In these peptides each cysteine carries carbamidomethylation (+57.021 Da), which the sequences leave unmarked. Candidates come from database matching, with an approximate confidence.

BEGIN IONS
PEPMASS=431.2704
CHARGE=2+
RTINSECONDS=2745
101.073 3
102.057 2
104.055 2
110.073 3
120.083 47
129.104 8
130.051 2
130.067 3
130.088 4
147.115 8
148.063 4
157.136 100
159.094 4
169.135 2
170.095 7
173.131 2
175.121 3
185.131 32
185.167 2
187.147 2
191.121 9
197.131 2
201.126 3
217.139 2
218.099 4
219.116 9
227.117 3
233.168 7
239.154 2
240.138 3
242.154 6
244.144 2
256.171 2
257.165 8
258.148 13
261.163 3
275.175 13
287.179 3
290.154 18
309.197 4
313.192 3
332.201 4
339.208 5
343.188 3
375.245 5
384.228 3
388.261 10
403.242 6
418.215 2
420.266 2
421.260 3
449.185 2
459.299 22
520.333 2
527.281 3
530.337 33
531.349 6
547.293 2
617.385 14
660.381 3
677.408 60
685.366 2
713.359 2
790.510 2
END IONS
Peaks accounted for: 147.115 y1, 275.175 y2, 388.261 y3, 459.299 y4, 530.337 y5, 677.408 y6, 339.208 y6++, 185.131 b2, 332.201 b3, 403.242 b4, 129.104 y1-H2O, 130.088 y1-NH3, 257.165 y2-H2O, 258.148 y2-NH3, 660.381 y6-NH3, 157.136 a2, 375.245 a4, 191.121 int. FA-CO, 219.116 int. FA, 233.168 int. LF-CO, 242.154 int. LQ, 256.171 int. AAL, 261.163 int. LF, 290.154 int. FAA, 313.192 int. ALQ, 384.228 int. AALQ, 101.073 Q immonium, 120.083 F immonium
Best hit: ALFAALQK
Estimated confidence: 99%
Alternative assignments: nothing close
Modifications: none; Formula: C41H68N10O10; Calculated mass: 860.5120 Da; Explained intensity: 80%; Taxon: Brochothrix thermosphacta; Stretches of unproven order: A1-L2

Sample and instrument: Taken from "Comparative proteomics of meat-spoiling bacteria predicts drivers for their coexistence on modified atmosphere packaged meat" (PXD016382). Sample details: material: bacterial cells; medium: meat simulation medium; time: exponential growth phase. Peptides were generated by digestion with trypsin. Data were collected with HCD fragmentation on Q Exactive HF-X.